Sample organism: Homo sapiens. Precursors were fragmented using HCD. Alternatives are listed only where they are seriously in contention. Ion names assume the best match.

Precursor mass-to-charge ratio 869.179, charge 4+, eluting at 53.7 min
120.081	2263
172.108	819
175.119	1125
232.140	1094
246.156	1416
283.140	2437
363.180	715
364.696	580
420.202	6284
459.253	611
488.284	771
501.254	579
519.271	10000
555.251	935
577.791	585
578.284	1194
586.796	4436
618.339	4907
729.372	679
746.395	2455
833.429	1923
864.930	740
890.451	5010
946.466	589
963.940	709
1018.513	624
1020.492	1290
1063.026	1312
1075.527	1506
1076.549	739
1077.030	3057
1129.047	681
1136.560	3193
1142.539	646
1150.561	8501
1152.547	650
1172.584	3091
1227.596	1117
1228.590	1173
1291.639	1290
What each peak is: y1 +R 175.119, y2 +G 232.140, y3 +M 363.180, y4 +G 420.202, y5 +V 519.271, y6 +V 618.339, y7 +Q 746.395, y8 +S 833.429, y9 +G 890.451, y10 +Q 1018.513, y11 +G 1075.527, y12 +P 1172.584, y12++ 586.796, b5 555.251, b22++ 1228.590, y7-NH3 729.372, y12-H2O++ 577.791, y12-NH3++ 578.284, internal PGQ 283.140, immonium F 120.081
Peptide call: EAPWAATERRMPGQ[Deamidated]C[Carbamidomethyl]SVLLFPGQGSQVVGMGR [0.55]; or EAPWAATERRMPGQC[Carbamidomethyl]SVLLFPGQGSQVVGMGR selected as M+1 [0.30]
Taxon: Homo sapiens; Precursor neutral mass: 3472.687 Da